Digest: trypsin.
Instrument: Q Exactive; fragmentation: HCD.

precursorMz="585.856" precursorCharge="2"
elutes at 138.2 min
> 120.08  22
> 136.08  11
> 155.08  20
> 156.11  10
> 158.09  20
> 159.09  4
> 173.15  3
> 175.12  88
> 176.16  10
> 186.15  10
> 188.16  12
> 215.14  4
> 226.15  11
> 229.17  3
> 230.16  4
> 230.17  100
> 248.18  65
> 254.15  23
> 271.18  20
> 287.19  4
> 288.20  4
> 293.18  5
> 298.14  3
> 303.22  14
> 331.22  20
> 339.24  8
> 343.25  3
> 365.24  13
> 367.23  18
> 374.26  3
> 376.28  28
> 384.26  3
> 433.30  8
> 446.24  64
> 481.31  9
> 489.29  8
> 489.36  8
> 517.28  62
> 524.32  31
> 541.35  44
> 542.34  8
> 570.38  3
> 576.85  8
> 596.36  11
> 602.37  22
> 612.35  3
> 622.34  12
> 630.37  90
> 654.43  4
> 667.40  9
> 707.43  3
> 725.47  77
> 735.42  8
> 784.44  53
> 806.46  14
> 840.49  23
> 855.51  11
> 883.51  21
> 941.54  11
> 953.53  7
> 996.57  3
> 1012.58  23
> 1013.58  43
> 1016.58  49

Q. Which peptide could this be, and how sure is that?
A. (tmt)-TDALPGVLR
Posterior probability: 0.99

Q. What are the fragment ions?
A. {"internal PG": 155.08, "y(1)-NH3": 158.09, "y(1)": 175.12, "intact tag": 230.17, "internal PGV": 254.15, "y(5)++": 271.18, "y(2)": 288.20, "a(1)": 303.22, "b(1)": 331.22, "internal LPGV": 367.23, "b(2)": 446.24, "a(3)": 489.29, "b(3)": 517.28, "y(5)-NH3": 524.32, "y(5)": 541.35, "precursor-H2O++": 576.85, "a(4)": 602.37, "b(4)-H2O": 612.35, "b(4)": 630.37, "y(6)": 654.43, "y(7)": 725.47, "b(6)": 784.44, "y(8)": 840.49, "a(7)": 855.51, "b(7)": 883.51}